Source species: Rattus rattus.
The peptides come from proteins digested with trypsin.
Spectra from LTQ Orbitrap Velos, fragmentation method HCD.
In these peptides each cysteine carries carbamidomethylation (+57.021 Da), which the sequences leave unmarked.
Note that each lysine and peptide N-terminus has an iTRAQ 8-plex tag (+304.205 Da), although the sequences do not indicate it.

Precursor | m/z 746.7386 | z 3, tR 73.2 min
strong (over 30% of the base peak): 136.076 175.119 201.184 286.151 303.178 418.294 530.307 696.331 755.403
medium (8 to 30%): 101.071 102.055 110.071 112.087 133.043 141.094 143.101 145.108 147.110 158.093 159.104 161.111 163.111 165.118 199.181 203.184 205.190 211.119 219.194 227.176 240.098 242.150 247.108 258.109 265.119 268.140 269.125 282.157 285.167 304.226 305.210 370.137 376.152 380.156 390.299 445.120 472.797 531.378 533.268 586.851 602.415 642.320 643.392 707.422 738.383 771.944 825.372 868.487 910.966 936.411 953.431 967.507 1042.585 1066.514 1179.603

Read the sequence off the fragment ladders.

The precursor sits at m/z 746.7386 with charge 3+, so the neutral mass is 2237.194 Da.

The y ladder begins at 19.018 (water plus a proton) and is read from the C-terminus:
y1 175.119: +156.101 = R
y2 303.178: +128.059 = Q
y4 533.268: +230.090 = maybe E + T, or M + V; order not shown
y5 696.331: +163.063 = Y
y6 825.372: +129.041 = E
y7 953.431: +128.059 = Q
y8 1066.514: +113.083 = L/I
y9 1179.603: +113.089 = L/I
End of the y ladder to MH+: 1058.60 = residues not identified by this step

For the b series, read from the N-terminus and start from a proton (1.007):
b1 418.294: +417.287 = L/I with the terminal +304.21
b2 531.378: +113.084 = L/I
b3 602.415: +71.037 = A

From b 602.415, y 1179.603 and the neutral mass: 457.19 = residues not identified by this step

Result: LLA{457.19}LLQEY{230.090}QR, incomplete where a mass is shown. Leu and Ile weigh the same, so both are written L.

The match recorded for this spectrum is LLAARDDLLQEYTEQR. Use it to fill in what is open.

- ARDD: calculated 457.192, observed 457.19
- TE: calculated 230.090, observed 230.090
The whole peptide comes to 2237.196 Da, against 2237.194 measured.

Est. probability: 0.99
Assignments:
- 175.119: y1
- 303.178: y2
- 533.268: y4
- 696.331: y5
- 825.372: y6
- 953.431: y7
- 1066.514: y8
- 1179.603: y9
- 910.966: y15++
- 418.294: b1
- 531.378: b2
- 602.415: b3
- 472.797: b6++
- 530.307: b7++
- 586.851: b8++
- 643.392: b9++
- 707.422: b10++
- 771.944: b11++
- 158.093: y1-NH3
- 285.167: y2-H2O
- 286.151: y2-NH3
- 936.411: y7-NH3
- 1042.585: b7-NH3
- 390.299: a1
- 199.181: internal LL-CO
- 227.176: internal LL
- 240.098: internal QE-H2O
- 242.150: internal LQ
- 247.108: internal YT-H2O
- 258.109: internal QE
- 265.119: internal YT
- 101.071: imm. Q
- 102.055: imm. E
- 112.087: imm. R-NH3
- 136.076: imm. Y
- 305.210: whole tag